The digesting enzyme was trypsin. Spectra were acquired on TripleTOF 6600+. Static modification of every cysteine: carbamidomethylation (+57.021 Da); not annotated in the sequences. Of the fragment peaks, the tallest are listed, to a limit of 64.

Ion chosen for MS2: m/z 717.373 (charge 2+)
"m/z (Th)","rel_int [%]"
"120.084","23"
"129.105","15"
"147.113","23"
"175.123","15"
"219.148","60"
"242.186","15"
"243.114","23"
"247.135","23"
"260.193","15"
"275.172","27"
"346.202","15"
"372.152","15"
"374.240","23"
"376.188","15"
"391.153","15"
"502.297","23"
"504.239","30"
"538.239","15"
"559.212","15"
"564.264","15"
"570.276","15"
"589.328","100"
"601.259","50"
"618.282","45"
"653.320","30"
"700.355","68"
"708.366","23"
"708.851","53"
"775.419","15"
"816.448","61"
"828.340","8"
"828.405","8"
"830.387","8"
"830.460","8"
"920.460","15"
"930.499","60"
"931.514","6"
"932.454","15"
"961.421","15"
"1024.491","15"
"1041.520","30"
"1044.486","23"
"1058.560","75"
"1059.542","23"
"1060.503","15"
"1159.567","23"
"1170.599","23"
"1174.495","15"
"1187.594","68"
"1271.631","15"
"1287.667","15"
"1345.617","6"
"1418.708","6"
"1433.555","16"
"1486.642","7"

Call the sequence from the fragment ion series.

Neutral precursor mass: 1432.731 Da, from m/z 717.373 at charge 2+.

y ions read from the C-terminal end; the starting point is water plus a proton (19.018):
y1 147.113: +128.095 = K
y2 275.172: +128.059 = Q
y3 374.240: +99.068 = V
y4 502.297: +128.057 = Q
y5 589.328: +87.031 = S
y7 816.448: +227.120 = a gap that fits A + R, or L/I + N, or Q + V (order open)
y8 930.499: +114.051 = N
y9 1058.560: +128.061 = Q
y10 1187.594: +129.034 = E
From the last y ion up to MH+: 246.14 = a gap that fits F + V (order open)

From the N-terminus, the b series, with one proton (1.007) as its origin:
b(n) 376.188: +375.181 = a gap of unknown composition
b(n) 504.239: +128.051 = Q
b(n) 618.282: +114.043 = N
b(n) 932.454: +314.172 = a gap that fits K + W (order open)
b(n) 1060.503: +128.049 = Q
b(n) 1159.567: +99.064 = V
Subtracting water and the last b ion from MH+: 256.16 = a gap that fits K + Q (order open)

These steps get as far as [246.14 Da]EQN[227.120 Da]SQVQK, leaving the gaps open.

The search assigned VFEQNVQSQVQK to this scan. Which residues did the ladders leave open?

Gap 246.14 -> VF (246.137)
Gap 227.120 -> VQ (227.127)
The peptide's calculated mass is 1432.731 Da.

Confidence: 0.99
Fragment matches: 147.113: y(1); 219.148: a(2); 275.172: y(2); 372.152: EQN internal; 374.240: y(3); 376.188: b(3); 502.297: y(4); 504.239: b(4); 589.328: y(5); 601.259: b(5)-NH3; 618.282: b(5); 700.355: y(6)-NH3; 708.366: prec-H2O 2+; 708.851: prec-NH3 2+; 816.448: y(7); 828.405: b(7)-NH3; 930.499: y(8); 932.454: b(8); 1041.520: y(9)-NH3; 1058.560: y(9); 1060.503: b(9); 1159.567: b(10); 1187.594: y(10)